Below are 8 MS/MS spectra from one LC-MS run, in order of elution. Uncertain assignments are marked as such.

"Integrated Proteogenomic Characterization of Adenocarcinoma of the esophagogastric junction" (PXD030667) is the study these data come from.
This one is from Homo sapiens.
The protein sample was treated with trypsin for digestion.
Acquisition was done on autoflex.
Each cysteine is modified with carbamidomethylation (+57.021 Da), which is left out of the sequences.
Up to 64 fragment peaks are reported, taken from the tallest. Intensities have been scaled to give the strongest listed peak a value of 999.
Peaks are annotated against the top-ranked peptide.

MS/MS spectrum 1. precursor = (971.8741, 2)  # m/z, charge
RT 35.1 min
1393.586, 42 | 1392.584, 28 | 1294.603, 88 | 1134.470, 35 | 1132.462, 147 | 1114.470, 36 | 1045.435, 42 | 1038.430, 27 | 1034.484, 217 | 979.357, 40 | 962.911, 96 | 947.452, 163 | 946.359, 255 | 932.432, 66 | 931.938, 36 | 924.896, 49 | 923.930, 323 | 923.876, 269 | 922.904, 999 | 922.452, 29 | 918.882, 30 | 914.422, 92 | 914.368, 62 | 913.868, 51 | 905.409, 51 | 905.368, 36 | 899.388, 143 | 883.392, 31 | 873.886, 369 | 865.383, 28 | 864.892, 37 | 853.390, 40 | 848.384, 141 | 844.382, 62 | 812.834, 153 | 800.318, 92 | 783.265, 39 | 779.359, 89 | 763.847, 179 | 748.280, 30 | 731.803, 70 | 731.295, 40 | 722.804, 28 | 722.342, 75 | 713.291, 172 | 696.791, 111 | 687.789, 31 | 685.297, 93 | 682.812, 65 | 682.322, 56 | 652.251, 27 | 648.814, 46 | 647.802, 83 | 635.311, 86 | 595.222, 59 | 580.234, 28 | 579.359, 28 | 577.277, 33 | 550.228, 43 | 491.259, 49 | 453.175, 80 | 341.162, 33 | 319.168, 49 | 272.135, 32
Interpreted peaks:
* 319.168 = y3
* 453.175 = b4-H3PO4
* 491.259 = y5
* 550.228 = b5-H3PO4
* 635.311 = y7
* 647.802 = y14-H3PO4²⁺
* 687.789 = y14-H2O²⁺
* 696.791 = y14²⁺
* 713.291 = b6-H3PO4
* 722.342 = y8
* 731.295 = y15-H3PO4²⁺
* 731.803 = y15-H3PO4²⁺ M+1
* 779.359 = y9
* 800.318 = b7-H3PO4
* 812.834 = y16-H3PO4²⁺
* 848.384 = y10-H3PO4
* 899.388 = b8-H3PO4
* 946.359 = y10
* 947.452 = y11-H3PO4
* 979.357 = b8-H2O
* 1034.484 = y12-H3PO4
* 1045.435 = y11
* 1114.470 = y12-H2O
* 1132.462 = y12
* 1294.603 = y14-H3PO4
* 1392.584 = y14
* 1393.586 = y14 M+1
First choice: GYYS[Phospho]PYSVS[Phospho]GSGSTAGSR [98%]
Molecular formula: C76H113N21O35P2; Intensity explained: 42%; From protein: Plectin (PLEC, Q15149); Neutral mass: 1941.734 Da

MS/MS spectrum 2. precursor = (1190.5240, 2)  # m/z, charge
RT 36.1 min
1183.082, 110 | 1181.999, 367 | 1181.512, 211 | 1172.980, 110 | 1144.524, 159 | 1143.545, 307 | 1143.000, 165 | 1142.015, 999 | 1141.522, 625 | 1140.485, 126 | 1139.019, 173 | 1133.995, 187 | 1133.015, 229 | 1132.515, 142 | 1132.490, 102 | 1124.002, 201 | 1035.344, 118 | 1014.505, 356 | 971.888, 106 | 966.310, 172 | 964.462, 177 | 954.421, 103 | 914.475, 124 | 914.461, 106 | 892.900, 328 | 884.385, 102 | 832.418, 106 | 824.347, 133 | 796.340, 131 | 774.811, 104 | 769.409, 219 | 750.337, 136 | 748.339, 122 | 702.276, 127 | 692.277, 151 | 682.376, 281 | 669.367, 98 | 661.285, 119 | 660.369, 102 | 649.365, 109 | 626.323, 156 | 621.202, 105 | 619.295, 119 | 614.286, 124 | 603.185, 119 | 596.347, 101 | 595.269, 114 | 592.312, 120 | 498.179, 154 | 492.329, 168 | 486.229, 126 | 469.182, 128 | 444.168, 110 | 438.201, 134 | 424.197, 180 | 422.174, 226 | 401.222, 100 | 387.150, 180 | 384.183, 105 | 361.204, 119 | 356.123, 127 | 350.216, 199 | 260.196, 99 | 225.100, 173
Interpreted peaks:
* 225.100 = b2
* 260.196 = y2
* 422.174 = b4-H3PO4
* 603.185 = b5-H2O
* 621.202 = b5
* 682.376 = y6
* 769.409 = y7
* 966.310 = b8
* 1014.505 = y10
* 1035.344 = b9-H2O
* 1141.522 = precursor-H3PO4²⁺
* 1142.015 = precursor-H3PO4²⁺ M+1
* 1143.545 = y11
* 1181.512 = precursor-H2O²⁺
* 1181.999 = precursor-NH3²⁺
First choice: HSS[Phospho]QTSEESAIETGSSSSTFIK [60%]; HS[Phospho]SQTSEESAIETGSSSSTFIK [10%]; HSSQT[Phospho]SEESAIETGSSSSTFIK [10%]
From protein: Platelet-derived growth factor receptor alpha (PDGFRA, P16234); Neutral mass: 2379.033 Da

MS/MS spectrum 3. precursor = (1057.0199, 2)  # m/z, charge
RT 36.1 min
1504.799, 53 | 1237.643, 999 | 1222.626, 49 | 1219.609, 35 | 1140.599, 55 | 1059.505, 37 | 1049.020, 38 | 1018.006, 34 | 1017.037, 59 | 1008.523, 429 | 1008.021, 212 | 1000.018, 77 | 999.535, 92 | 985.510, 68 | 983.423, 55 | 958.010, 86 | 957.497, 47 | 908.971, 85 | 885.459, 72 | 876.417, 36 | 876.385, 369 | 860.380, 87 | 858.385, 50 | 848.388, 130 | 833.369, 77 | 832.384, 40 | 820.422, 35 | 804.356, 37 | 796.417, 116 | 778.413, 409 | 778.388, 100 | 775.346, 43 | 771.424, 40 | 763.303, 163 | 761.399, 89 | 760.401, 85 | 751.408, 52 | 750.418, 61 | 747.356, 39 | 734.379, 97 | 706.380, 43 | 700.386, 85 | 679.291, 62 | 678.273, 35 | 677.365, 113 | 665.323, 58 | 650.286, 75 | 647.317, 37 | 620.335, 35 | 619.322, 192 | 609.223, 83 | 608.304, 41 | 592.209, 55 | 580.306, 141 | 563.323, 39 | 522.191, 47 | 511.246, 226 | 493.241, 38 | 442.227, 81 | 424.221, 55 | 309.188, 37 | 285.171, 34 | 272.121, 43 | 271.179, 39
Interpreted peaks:
* 309.188 = b3-H2O
* 424.221 = b4-H2O
* 442.227 = b4
* 511.246 = b5-H3PO4
* 563.323 = y4
* 592.209 = b5-NH3
* 608.304 = b6-H3PO4
* 609.223 = b5
* 619.322 = y11²⁺
* 665.323 = b7-H3PO4
* 700.386 = y5
* 763.303 = b7
* 771.424 = y6
* 778.413 = b8-H3PO4
* 848.388 = a8
* 858.385 = b8-H2O
* 876.385 = b8
* 885.459 = y7
* 908.971 = y17-H3PO4²⁺
* 957.497 = y18-H3PO4²⁺
* 1008.021 = precursor-H3PO4²⁺
* 1008.523 = precursor-H3PO4²⁺ M+1
* 1140.599 = y10
* 1237.643 = y11
* 1504.799 = y14
First choice: TPKDS[Phospho]PGIPPSANAHQLFR [85%]; T[Phospho]PKDSPGIPPSANAHQLFR [10%]
Molecular formula: C90H142N27O30P; Intensity explained: 63%; From protein: Ribosomal protein S6 kinase alpha-3 (RPS6KA3, P51812); Neutral mass: 2112.025 Da

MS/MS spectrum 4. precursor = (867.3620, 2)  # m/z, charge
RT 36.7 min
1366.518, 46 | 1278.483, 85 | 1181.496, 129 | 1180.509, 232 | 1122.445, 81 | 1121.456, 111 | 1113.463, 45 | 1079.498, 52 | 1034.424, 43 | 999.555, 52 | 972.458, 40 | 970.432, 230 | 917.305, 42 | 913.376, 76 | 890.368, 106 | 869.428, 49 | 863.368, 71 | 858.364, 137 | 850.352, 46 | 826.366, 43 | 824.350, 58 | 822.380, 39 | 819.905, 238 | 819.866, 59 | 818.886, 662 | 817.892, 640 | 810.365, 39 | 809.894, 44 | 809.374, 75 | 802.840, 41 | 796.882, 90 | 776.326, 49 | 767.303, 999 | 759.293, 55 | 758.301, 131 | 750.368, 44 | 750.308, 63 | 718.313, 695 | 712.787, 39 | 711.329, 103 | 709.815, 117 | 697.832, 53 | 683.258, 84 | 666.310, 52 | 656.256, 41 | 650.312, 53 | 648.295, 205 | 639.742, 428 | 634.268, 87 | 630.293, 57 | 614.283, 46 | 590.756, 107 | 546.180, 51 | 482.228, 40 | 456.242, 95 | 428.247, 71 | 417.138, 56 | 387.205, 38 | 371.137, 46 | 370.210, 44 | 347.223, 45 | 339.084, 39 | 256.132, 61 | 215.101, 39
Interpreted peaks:
* 387.205 = y3-NH3
* 428.247 = a5
* 456.242 = b5
* 590.756 = y10-H3PO4²⁺
* 634.268 = y11-H3PO4²⁺
* 639.742 = y10²⁺
* 683.258 = y11²⁺
* 711.329 = y5
* 718.313 = y13-H3PO4²⁺
* 758.301 = y13-H2O²⁺
* 767.303 = y13²⁺
* 826.366 = y6
* 858.364 = precursor-H2O²⁺
* 890.368 = b9-H2O
* 913.376 = y7
* 1180.509 = y10-H3PO4
* 1278.483 = y10
First choice: SLPASPS[Phospho]TSDFCQTR [60%]; SLPASPST[Phospho]SDFCQTR [25%]
From protein: Afadin- and alpha-actinin-binding protein (SSX2IP, Q9Y2D8); Neutral mass: 1732.709 Da

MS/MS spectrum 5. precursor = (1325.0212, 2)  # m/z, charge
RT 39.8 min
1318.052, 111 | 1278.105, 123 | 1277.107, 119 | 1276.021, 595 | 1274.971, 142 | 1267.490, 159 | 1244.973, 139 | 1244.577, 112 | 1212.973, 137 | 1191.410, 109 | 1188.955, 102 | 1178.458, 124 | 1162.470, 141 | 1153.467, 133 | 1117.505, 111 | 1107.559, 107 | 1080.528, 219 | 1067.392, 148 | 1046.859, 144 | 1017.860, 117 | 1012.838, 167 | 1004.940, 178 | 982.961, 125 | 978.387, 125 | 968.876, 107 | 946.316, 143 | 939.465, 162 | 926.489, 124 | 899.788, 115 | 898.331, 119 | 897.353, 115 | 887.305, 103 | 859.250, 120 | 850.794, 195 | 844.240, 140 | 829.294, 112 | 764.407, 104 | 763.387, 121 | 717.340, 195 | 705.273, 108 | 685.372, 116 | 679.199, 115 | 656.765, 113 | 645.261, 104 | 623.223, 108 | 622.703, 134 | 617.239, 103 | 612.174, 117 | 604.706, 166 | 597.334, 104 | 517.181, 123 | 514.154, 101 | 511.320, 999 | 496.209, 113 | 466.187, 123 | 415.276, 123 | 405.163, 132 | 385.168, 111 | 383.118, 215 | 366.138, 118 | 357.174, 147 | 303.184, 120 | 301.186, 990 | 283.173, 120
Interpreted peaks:
* 301.186 = y3
* 385.168 = b4-H3PO4
* 511.320 = y5
* 645.261 = b6-H3PO4
* 897.353 = b8-H3PO4
* 1080.528 = y10
* 1276.021 = precursor-H3PO4²⁺
First choice: LDSS[Phospho]EMDHSENEDYTMSSPLPGK [40%]; LDSSEMDHS[Phospho]ENEDYTMSSPLPGK [25%]; LDS[Phospho]SEMDHSENEDYTMSSPLPGK [20%]; LDSSEMDHSENEDYTMSS[Phospho]PLPGK [5%]
From protein: Sister chromatid cohesion protein PDS5 homolog B (PDS5B, Q9NTI5); Neutral mass: 2648.028 Da

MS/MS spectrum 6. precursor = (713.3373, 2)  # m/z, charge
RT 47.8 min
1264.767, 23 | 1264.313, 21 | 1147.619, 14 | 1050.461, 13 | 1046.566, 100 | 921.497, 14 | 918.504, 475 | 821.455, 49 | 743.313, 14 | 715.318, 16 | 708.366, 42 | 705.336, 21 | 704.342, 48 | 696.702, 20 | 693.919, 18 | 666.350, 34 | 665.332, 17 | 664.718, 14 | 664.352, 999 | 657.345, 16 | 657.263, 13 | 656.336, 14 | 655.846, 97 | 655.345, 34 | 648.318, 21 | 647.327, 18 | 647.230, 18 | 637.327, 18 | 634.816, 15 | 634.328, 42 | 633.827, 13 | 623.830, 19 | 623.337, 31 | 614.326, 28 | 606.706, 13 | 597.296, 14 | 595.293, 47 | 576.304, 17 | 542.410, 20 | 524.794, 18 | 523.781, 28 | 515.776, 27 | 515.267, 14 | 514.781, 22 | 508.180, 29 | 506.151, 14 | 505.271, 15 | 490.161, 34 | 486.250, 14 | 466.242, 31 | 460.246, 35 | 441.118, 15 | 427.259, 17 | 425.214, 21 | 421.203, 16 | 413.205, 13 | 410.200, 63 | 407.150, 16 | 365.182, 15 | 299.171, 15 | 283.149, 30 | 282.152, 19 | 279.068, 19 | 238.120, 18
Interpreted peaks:
* 410.200 = b4-H3PO4
* 466.242 = y4
* 490.161 = b4-H2O
* 508.180 = b4
* 514.781 = y9-H2O²⁺
* 515.267 = y9-NH3²⁺
* 523.781 = y9²⁺
* 595.293 = y5
* 614.326 = y11-NH3²⁺
* 664.352 = precursor-H3PO4²⁺
* 704.342 = precursor-H2O²⁺
* 708.366 = y6
* 821.455 = y7
* 918.504 = y8
* 1046.566 = y9
* 1147.619 = y10
First choice: T[Phospho]PTQPLLESGFR [98%]
Molecular formula: C60H97N16O22P; Intensity explained: 67%; From protein: Tensin-1 (TNS1, Q9HBL0); Neutral mass: 1424.660 Da

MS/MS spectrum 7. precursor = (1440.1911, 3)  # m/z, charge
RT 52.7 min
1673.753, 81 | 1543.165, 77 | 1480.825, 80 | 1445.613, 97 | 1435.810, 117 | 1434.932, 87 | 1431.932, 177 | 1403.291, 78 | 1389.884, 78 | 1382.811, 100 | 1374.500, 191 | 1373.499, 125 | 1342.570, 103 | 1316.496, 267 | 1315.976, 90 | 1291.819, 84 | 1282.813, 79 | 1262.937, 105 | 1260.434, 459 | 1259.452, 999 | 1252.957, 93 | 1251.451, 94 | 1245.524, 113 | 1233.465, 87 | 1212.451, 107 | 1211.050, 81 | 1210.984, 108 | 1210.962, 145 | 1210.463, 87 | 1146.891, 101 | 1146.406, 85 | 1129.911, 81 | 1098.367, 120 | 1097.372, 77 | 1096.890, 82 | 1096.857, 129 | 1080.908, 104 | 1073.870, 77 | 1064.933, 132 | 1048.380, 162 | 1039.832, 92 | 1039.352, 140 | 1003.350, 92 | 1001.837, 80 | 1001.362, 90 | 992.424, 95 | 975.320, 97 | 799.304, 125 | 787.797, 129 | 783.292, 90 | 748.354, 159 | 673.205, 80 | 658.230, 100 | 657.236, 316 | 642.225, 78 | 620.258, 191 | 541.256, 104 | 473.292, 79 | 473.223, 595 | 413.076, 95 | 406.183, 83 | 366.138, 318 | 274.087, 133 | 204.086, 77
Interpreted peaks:
* 473.223 = y4
* 620.258 = y5
* 642.225 = b5
* 748.354 = y6
* 975.320 = y16²⁺
* 992.424 = y8
* 1001.362 = b8
* 1001.837 = y17-H2O²⁺
* 1039.352 = y18²⁺
* 1096.857 = y19²⁺
* 1097.372 = b10-H2O
* 1098.367 = b10-NH3
* 1146.406 = y20²⁺
* 1210.463 = y22-H3PO4²⁺
* 1210.962 = y22-H3PO4²⁺ M+1
* 1259.452 = y22²⁺
* 1315.976 = y23²⁺
* 1373.499 = y24²⁺
First choice: FSEMM[Oxidation]NNMGGDEDVDLPEVDGADDDSQDS[Phospho]DDEKM[Oxidation]PDLE [40%]; FSEM[Oxidation]MNNMGGDEDVDLPEVDGADDDSQDS[Phospho]DDEKM[Oxidation]PDLE [35%]; FSEM[Oxidation]MNNMGGDEDVDLPEVDGADDDS[Phospho]QDSDDEKM[Oxidation]PDLE [10%]
From protein: Prostaglandin E synthase 3 (PTGES3, Q15185); Neutral mass: 4317.551 Da

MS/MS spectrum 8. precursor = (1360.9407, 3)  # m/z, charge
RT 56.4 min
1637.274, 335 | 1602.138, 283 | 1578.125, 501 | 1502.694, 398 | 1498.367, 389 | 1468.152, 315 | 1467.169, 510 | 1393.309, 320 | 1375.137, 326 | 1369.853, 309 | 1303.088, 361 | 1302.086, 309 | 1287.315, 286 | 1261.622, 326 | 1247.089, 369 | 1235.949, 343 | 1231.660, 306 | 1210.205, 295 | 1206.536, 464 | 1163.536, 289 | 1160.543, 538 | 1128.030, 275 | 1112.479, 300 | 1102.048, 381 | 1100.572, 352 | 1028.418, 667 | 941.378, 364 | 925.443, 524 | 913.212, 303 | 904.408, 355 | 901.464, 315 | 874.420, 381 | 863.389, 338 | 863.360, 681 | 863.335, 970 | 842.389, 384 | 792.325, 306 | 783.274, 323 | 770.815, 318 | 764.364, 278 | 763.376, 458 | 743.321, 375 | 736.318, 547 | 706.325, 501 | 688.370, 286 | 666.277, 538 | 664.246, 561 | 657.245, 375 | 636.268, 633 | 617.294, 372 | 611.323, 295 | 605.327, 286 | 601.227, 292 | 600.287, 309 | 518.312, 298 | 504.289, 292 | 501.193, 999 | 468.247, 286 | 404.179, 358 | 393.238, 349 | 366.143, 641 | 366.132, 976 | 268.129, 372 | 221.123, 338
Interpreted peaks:
* 1637.274 = b31²⁺
First choice: RPKTISIDENMEPSPTGDFYPSPSSPAAGSRT[Phospho]WHER [45%]; LAWEGNETVTTRLWGLFCSSRFLNATCDEY[Phospho]FTR [15%]
Neutral mass: 4079.800 Da